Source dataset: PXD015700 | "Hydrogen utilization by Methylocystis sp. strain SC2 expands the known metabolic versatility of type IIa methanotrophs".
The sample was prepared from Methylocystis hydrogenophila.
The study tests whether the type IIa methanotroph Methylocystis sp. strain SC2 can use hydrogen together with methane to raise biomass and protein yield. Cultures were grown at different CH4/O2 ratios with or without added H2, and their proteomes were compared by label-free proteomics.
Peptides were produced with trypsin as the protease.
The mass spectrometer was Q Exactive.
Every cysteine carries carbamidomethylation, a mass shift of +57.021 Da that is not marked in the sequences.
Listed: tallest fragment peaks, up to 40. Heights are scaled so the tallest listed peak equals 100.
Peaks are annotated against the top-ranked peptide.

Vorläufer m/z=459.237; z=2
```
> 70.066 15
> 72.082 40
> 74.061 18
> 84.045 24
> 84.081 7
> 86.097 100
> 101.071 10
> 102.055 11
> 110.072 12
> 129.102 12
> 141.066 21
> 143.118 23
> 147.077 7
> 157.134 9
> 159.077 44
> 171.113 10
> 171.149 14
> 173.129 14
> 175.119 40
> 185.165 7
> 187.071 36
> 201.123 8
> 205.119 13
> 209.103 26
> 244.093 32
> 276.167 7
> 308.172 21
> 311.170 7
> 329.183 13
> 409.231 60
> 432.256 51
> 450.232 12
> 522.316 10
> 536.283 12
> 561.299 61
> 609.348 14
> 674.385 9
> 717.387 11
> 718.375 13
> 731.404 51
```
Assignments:
72.08 → immonium V
74.06 → immonium T
84.05 → immonium E-18
86.10 → immonium L/I
102.06 → immonium E
143.12 → int(GL-28)
159.08 → a2
171.11 → int(GL)
173.13 → int(VT-28)
175.12 → y1
187.07 → b2
201.12 → int(VT)
244.09 → b3
276.17 → y2
329.18 → y6-17^2
432.26 → y4
450.23 → p-18^2
561.30 → y5
674.39 → y6
731.40 → y7
Proposed peptides:
1. GEGLEGVTR, probability 0.99
PTMs: none | Formula: C37H64N12O15 | Calculated mass: 916.4614 Da | Bonds covered: 6 of 8 | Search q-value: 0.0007 | Observed mass: 916.459 Da | Residues the ladder does not order: G1-E2, G6-V7